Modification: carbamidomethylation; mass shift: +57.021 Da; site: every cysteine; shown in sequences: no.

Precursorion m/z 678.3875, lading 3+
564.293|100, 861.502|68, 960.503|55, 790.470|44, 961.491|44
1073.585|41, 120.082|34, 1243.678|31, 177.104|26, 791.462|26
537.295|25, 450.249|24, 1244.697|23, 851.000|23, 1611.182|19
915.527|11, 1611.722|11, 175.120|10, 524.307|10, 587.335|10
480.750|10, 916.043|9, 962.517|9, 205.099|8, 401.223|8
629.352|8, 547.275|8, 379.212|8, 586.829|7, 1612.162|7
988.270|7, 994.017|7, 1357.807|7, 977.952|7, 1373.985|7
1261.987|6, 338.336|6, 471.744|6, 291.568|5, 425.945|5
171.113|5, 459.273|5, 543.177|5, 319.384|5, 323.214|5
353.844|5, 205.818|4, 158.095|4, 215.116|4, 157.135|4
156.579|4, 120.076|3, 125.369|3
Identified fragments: [(175.120, "y1"), (379.212, "y3"), (450.249, "y4"), (564.293, "y5"), (790.470, "y7"), (861.502, "y8"), (851.000, "y15^2+"), (205.099, "b2"), (960.503, "b8"), (480.750, "b8^2+"), (1073.585, "b9"), (537.295, "b9^2+"), (586.829, "b10^2+"), (1243.678, "b11"), (158.095, "y1-NH3"), (215.116, "y2-NH3"), (471.744, "b8-H2O^2+"), (177.104, "a2"), (171.113, "int VA"), (120.082, "imm(F)"), (587.335, "b10^2+ M+1")]
Likeliest peptide: GFQLTRQEIVALLNAFGR
Match confidence: very high, 99%
Also possible: nothing close
PTMs: none
Theoretical neutral mass: 2032.1218 Da
Precursor mass error: +9.3 ppm
Backbone bonds with an ion: 10 of 17
Protein match: ERO1-like protein beta (ERO1B, Q86YB8)
Protein positions: 431-448
Taxon: Homo sapiens
Observed mass: 2032.141 Da

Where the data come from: Derived from Homo sapiens. Proteolysis was carried out with trypsin. Fragmentation: HCD.